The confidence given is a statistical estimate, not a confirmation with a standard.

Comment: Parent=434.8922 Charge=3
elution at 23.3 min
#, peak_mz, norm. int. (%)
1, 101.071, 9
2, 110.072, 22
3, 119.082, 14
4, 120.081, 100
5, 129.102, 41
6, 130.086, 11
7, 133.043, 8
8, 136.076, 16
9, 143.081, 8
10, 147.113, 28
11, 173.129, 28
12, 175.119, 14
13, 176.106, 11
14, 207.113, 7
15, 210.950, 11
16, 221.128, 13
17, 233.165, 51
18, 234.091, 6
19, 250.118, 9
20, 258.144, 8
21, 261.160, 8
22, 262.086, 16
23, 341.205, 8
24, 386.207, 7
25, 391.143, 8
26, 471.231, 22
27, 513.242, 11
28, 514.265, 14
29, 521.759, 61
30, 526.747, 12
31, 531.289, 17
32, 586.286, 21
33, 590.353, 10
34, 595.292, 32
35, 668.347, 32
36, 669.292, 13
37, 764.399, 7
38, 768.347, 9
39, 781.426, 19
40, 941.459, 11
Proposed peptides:
* LFTC(cam)LHQQQK [confident, 99%]
Intensity explained: 75%; Cleavages seen: 7 of 9; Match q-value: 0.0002; Taxon: Toxoplasma gondii; Measured neutral mass: 1301.655 Da
Peaks accounted for:
ion	m/z
Imm-Q	101.07
Imm-H	110.07
Imm-F	120.08
y1-18	129.10
y1-17	130.09
Imm-C(cam)	133.04
y1	147.11
a2	233.17
internal TC(cam)-28	234.09
y2-17	258.14
b2	261.16
internal TC(cam)	262.09
y3-17	386.21
y7^2+	471.23
y8-17^2+	513.24
y4-17	514.27
y8^2+	521.76
y4	531.29
y9-18^2+	586.29
y9^2+	595.29
y5	668.35
y6-17	764.40
y6	781.43
y7	941.46

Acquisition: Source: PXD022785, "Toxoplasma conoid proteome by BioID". This one is from Toxoplasma gondii RH. Sample conditions: strain: RH Δku80 TATi; material: tachyzoites; treatment: biotin; dose: 150 µM; time: 24 h; medium: ED1 medium in human foreskin fibroblasts; extract: streptavidin pulldown. Cleaved with trypsin. Instrument used: Q Exactive.